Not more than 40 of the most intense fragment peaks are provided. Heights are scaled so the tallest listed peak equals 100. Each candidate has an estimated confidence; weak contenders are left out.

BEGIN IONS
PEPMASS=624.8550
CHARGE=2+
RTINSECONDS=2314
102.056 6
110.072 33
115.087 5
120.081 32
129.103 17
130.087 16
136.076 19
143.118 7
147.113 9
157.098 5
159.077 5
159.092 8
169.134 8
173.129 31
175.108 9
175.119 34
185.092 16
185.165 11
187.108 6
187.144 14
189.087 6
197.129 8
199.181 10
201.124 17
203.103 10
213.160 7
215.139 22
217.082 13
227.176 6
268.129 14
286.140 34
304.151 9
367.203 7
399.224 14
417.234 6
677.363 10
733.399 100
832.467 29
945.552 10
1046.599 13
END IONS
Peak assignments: 175.119 (y1 +R), 733.399 (y7), 367.203 (y7²⁺), 832.467 (y8 +V), 945.552 (y9 +I), 1046.599 (y10 +T), 203.103 (b2 +TT), 304.151 (b3 +T), 417.234 (b4 +I), 185.092 (b2-H2O), 286.140 (b3-H2O), 399.224 (b4-H2O), 175.108 (a2), 129.103 (int(GV-CO)), 157.098 (int(GV)), 159.077 (int(GT)), 169.134 (int(VP-CO)), 185.165 (int(IV-CO)), 187.144 (int(TI-CO)), 197.129 (int(VP)), 213.160 (int(IV)), 215.139 (int(TI)), 120.081 (imm F)
Top candidate: TTTIVPFGVGTR
Confidence in the match: 0.90
Competing matches: none
PTMs: none
Elemental formula: C56H93N15O17
Backbone bonds with an ion: 5 of 11
Peptide ends: one end was not made by the enzyme
Order taken from the database: P6-T11

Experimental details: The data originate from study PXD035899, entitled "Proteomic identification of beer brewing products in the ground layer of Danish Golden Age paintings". Palaeoproteomic analysis of the ground layer of canvas paintings from the Danish Golden Age, to identify the protein-based materials used. Samples from ten paintings were digested and measured by LC-MS/MS alongside laboratory blanks, and the data were also processed with a metabolomics workflow. The sample: material: painting ground layer (canvas). Digestion: trypsin. Data were collected with HCD fragmentation on Q Exactive HF.